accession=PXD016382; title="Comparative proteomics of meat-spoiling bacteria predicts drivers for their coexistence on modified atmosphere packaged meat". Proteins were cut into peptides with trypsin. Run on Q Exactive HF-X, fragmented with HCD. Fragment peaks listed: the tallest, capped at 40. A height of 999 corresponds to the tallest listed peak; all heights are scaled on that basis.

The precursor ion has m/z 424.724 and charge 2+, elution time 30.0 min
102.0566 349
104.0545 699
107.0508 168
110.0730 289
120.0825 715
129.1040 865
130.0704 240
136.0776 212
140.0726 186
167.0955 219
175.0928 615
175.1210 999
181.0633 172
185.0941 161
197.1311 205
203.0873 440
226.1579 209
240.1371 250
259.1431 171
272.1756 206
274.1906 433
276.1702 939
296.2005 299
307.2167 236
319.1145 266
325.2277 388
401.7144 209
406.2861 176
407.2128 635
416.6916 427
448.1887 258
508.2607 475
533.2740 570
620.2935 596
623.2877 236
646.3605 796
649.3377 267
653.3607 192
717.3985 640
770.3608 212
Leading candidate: MALTQER
Probability: 0.99
Modifications: none; Calculated mass: 847.4222 Da; Cleavages seen: 4 of 6; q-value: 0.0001; Protein match: Small ribosomal subunit protein uS15 (rpsO, A0AB35G1N5); Residues: 1-7; Organism: Leuconostoc gelidum; Measured neutral mass: 847.433 Da; Order taken from the database: T4-E6
Annotated peaks: 175.1210 [y1], 533.2740 [y4], 646.3605 [y5], 717.3985 [y6], 203.0873 [b2], 175.0928 [a2], 102.0566 [imm. E], 104.0545 [imm. M]